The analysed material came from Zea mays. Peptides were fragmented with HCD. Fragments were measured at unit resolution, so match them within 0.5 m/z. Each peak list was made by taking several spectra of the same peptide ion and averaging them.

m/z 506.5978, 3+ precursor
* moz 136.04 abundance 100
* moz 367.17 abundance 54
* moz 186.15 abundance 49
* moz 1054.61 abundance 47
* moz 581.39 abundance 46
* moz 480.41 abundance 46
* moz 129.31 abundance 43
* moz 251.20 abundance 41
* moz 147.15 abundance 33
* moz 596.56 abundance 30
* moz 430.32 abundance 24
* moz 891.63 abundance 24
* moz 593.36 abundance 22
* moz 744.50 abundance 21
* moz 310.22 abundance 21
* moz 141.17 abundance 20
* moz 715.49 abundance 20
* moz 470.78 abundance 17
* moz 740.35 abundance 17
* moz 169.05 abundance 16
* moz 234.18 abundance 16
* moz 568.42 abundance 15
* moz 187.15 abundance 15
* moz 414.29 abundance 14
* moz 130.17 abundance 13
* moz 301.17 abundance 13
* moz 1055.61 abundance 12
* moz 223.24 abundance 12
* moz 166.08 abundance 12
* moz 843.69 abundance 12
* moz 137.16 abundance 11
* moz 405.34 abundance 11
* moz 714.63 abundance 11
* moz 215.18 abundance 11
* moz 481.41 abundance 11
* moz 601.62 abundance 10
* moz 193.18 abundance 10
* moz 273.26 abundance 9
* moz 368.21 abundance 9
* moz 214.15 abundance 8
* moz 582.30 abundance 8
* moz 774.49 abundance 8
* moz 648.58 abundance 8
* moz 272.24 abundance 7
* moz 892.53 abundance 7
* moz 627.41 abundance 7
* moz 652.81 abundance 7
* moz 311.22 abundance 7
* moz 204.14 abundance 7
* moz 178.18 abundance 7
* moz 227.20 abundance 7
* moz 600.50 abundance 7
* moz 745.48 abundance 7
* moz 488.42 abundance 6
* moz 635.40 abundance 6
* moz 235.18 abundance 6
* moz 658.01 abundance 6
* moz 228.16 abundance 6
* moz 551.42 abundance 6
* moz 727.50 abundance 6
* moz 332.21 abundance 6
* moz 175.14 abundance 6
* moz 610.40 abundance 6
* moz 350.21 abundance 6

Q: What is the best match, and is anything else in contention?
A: NVLHYFYTLGYK
Est. probability: 0.99
Could also be: -

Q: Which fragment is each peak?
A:
mz,ion
136.04,Y immonium
367.17,y3
186.15,a2
1054.61,y8
581.39,y5
480.41,y4
147.15,y1
596.56,y9++
891.63,y7
744.50,y6
310.22,y2
1055.61,y8 isotope
481.41,y4 isotope
368.21,y3 isotope
214.15,b2
582.30,y5 isotope
774.49,b6
892.53,y7 isotope
627.41,b5
652.81,y10++
745.48,y6 isotope
727.50,y6-NH3
610.40,b5-NH3
350.21,y3-NH3